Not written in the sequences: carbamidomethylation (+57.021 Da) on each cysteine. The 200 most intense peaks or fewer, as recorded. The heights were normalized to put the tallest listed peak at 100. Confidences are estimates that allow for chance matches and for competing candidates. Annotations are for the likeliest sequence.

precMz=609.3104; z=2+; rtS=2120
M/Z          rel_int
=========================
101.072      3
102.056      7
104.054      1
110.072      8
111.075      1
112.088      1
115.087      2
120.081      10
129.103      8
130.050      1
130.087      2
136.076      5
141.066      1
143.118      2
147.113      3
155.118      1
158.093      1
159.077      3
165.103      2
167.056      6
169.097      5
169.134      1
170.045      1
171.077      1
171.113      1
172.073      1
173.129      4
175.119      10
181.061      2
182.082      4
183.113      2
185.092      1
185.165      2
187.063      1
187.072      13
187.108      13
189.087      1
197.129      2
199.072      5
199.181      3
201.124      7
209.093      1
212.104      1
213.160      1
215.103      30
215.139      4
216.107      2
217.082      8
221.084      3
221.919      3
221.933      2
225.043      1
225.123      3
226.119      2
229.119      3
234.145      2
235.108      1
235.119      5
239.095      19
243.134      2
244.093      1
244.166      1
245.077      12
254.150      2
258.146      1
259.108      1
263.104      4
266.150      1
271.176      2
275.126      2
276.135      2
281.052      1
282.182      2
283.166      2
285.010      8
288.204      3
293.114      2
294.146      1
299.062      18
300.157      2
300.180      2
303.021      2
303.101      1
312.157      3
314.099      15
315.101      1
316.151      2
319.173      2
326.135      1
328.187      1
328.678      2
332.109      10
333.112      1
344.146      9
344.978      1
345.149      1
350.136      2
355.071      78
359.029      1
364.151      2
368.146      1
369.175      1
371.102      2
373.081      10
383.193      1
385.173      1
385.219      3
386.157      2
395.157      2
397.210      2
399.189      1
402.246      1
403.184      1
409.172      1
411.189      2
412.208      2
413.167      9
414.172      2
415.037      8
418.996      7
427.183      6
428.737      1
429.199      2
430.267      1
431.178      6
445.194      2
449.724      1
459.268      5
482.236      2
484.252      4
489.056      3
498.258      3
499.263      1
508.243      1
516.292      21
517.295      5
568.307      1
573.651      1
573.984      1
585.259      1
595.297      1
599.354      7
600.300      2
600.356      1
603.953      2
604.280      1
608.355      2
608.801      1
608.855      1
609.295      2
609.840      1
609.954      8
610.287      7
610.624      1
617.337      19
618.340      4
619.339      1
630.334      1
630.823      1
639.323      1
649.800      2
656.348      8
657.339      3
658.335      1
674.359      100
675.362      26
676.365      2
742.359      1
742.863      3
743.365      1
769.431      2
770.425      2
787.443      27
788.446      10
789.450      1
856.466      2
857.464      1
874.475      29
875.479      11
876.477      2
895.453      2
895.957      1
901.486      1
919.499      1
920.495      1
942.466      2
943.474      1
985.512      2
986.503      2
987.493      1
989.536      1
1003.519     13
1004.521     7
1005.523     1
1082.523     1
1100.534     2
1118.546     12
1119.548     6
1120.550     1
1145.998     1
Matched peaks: y7+ (674.36) | b2+ (215.10) | y9+ (874.48) | y8+ (787.44) | y7+ iso1 (675.36) | y5+ (516.29) | y6+ (617.34) | DES-H2O internal (314.10) | y10+ (1003.52) | a2+ (187.11) | y11+ (1118.55) | DE internal (245.08) | y9+ iso1 (875.48) | y1+ (175.12) | DES internal (332.11) | y8+ iso1 (788.45) | b4-H2O+ (413.17) | b3+ (344.15) | y7-H2O+ (656.35) | ES internal (217.08) | y10+ iso1 (1004.52) | imm. E (102.06) | SL internal (201.12) | b4+ (431.18) | y11+ iso1 (1119.55) | y4+ (459.27) | y5+ iso1 (517.30) | ES-H2O internal (199.07) | y6+ iso1 (618.34) | SL-CO internal (173.13) | y7-NH3+ (657.34) | y3-NH3+ (385.22) | y2+ (288.20) | GT internal (159.08) | y9-H2O+ (856.47) | y8-H2O+ (769.43) | y11-H2O+ (1100.53) | y10-H2O+ (985.51) | DESL internal (445.19) | b4-H2O+ iso1 (414.17) | parent-H2O++ (600.30) | b2+ iso1 (216.11) | y7+ iso2 (676.37) | LG-CO internal (143.12) | y7-H2O++ (328.68) | a3+ (316.15) | SL-H2O internal (183.11) | y9+ iso2 (876.48) | y2-NH3+ (271.18) | y8+ iso2 (789.45) | ES-CO internal (189.09) | y11+ iso2 (1120.55) | y9-H2O+ iso1 (857.46) | GT-H2O internal (141.07) | b3-H2O+ (326.14) | b3+ iso1 (345.15) | SLG internal (258.15) | y1-NH3+ (158.09) | DES internal iso1 (333.11) | imm. R-NH3 (112.09) | y10+ iso2 (1005.52) | y9-H2O++ (428.74) | LG internal (171.11) | DES-H2O internal iso1 (315.10) | y3+ (402.25) | a4+ (403.18) | y6+ iso2 (619.34) | GN internal (172.07)
Putative peptide: VDESLGTGGNLR
ID confidence: 99%
Other possibilities: none in contention
Mods: none
Monoisotopic mass: 1216.6048 Da
Precursor error: +1.2 ppm
Share of listed intensity explained: 55%
Backbone bonds with an ion: 11 of 11
Source protein: Collagen alpha-5(VI) chain (COL6A5, A8TX70)
Measured neutral mass: 1216.606 Da
Residues whose order the peaks leave open: none

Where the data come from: Source organism: Homo sapiens. Recorded for this sample: material: bladder tissue; method: LC-MS/MS, Q Exactive HF. Acquired with HCD fragmentation.